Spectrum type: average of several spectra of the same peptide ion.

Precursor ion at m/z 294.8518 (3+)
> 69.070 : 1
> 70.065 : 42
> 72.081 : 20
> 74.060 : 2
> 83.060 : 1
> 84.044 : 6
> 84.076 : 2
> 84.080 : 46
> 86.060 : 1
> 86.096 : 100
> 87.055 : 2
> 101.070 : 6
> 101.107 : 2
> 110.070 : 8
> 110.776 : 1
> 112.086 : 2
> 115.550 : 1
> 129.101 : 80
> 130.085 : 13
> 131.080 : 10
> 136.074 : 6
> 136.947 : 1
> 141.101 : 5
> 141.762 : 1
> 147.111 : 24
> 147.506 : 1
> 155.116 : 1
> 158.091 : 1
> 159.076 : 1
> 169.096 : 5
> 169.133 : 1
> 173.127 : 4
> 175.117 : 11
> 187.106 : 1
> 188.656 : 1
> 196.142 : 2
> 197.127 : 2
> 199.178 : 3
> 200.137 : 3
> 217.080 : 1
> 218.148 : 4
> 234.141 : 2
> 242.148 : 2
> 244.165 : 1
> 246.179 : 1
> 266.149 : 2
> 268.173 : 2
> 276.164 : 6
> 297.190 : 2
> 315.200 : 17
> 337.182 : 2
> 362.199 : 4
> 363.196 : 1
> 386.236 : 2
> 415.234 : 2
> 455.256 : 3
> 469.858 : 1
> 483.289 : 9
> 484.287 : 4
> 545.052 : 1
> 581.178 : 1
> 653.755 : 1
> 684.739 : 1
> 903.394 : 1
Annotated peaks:
m/z 147.111: y1+ +K
m/z 74.060: y1++
m/z 218.148: y2+ +A
m/z 315.200: y3+ +P
m/z 386.236: y4+ +A
m/z 483.289: y5+ +P
m/z 242.148: y5++
m/z 129.101: y1-H2O+
m/z 130.085: y1-NH3+
m/z 200.137: y2-H2O+
m/z 297.190: y3-H2O+
m/z 276.164: b6-NH3++
m/z 173.127: a2+
m/z 244.165: a3+
m/z 131.080: internal-SA-CO
m/z 141.101: internal-PA-CO
m/z 159.076: internal-SA
m/z 169.096: internal-PA
m/z 266.149: internal-PAP
m/z 337.182: internal-PAPA
m/z 70.065: P immonium
m/z 84.080: K-NH3 immonium
m/z 86.096: L/I immonium
m/z 101.107: K immonium
m/z 484.287: y5+ iso1
Suggested sequence: LSAKPAPAK
Est. probability: 99%
Molecular formula: C40H71N11O11
Calculated mass: 881.5335 Da
Explained intensity: 78%
From protein: Non-histone chromosomal protein HMG-14 (Hmgn1, P18608)
Position in protein: 23-31
Protein's organism: Mus musculus

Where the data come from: The material is from Mus musculus. How were the ions fragmented? By HCD.